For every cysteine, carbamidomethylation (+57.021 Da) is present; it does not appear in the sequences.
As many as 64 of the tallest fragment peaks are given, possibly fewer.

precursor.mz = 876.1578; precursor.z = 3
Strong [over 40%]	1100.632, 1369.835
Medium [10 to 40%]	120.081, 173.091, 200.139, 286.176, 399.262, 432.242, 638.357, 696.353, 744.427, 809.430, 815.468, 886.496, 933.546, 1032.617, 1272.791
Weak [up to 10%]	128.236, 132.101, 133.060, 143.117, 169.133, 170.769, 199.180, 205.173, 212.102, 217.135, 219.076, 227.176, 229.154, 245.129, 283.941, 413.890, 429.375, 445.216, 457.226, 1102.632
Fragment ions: y3 (432.242); y6 (744.427); y7 (815.468); y8 (886.496); y10 (1100.632); b2 (173.091); b3 (286.176); b4 (399.262); internal-IIDD (457.226); Imm-K(ac) (143.117)
Assignment: TAIIIDDIIDTAGTITLAAQALK[Acetyl]DK
How sure: 35%
Alternatives: TAIIIDDIIDTAGTITLAAQALKDK[Acetyl], probability 5%
These differ only in where the modification sits.
Neutral mass: 2625.452 Da

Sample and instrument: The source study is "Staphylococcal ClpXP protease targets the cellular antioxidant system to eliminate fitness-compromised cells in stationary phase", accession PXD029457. Sample organism: Staphylococcus aureus. The sample was digested using trypsin. Instrument used: Orbitrap Fusion Lumos.